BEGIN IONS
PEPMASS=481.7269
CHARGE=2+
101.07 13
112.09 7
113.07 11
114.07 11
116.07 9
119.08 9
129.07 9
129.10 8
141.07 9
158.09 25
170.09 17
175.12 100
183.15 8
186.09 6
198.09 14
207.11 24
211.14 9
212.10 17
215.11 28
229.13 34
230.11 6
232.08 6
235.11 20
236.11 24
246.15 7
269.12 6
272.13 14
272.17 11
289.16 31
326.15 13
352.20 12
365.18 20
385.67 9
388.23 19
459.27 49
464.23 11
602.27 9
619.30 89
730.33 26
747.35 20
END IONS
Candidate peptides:
#1 GGTQC(cam)AVNR (99%)
Mods: carbamidomethylation on C5
Calculated mass: 961.4400 Da
Backbone bonds with an ion: 6 of 8
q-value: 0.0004
Precursor neutral mass: 961.439 Da
Stretches of unproven order: G1-T3
Labelled peaks:
101.07 → immonium Q
112.09 → immonium R-17
158.09 → y1-17
175.12 → y1
198.09 → b3-18
212.10 → int(TQ-18)
230.11 → int(TQ)
232.08 → int(C(cam)A)
272.13 → y2-17
289.16 → y2
326.15 → b4-18
388.23 → y3
459.27 → y4
602.27 → y5-17
619.30 → y5
730.33 → y6-17
747.35 → y6

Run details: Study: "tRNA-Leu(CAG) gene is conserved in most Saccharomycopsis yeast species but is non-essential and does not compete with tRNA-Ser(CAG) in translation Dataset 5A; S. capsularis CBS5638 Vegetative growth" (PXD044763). Derived from Saccharomycopsis capsularis. The sample: strain: CBS5638; material: cells; time: 3 days (vegetative growth); medium: YPD agar. Digestion enzyme: trypsin. Instrument = Q Exactive. Charge deconvolution was applied to those fragments whose charge was readable.